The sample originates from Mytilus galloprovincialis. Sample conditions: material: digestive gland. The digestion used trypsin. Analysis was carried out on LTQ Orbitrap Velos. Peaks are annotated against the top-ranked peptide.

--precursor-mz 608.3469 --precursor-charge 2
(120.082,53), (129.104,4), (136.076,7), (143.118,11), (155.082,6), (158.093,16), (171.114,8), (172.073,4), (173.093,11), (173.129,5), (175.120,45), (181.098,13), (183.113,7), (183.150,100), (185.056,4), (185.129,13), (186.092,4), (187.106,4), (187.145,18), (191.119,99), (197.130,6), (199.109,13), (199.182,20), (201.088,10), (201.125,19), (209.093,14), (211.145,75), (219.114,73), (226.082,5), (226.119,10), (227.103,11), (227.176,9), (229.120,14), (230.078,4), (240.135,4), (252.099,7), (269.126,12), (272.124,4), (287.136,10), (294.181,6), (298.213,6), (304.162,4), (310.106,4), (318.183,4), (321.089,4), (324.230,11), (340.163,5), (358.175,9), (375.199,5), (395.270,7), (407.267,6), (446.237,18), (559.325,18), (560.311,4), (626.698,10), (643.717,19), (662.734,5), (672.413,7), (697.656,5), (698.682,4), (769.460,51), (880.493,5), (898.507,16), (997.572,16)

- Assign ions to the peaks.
  y1+ 175.120, y2+ 304.162, y3+ 375.199, y4+ 446.237, y5+ 559.325, y6+ 672.413, y7+ 769.460, y8+ 898.507, y9+ 997.572, b2+ 219.114, b3+ 318.183, y1-NH3+ 158.093, y2-NH3+ 287.136, y3-NH3+ 358.175, y8-H2O+ 880.493, a2+ 191.119, int(AV-CO) 143.118, int(AV) 171.114, int(AE-CO) 173.093, int(PL-CO) 183.150, int(IA) 185.129, int(EP-CO) 199.109, int(LI-CO) 199.182, int(AE) 201.088, int(VE-CO) 201.125, int(EP-H2O) 209.093, int(PL) 211.145, int(EP) 227.103, int(LI) 227.176, int(VE) 229.120, int(AAE) 272.124, int(LIA) 298.213, int(PLI) 324.230, int(PLIA) 395.270, F immonium 120.082

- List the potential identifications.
  FAVEPLIAAER - firm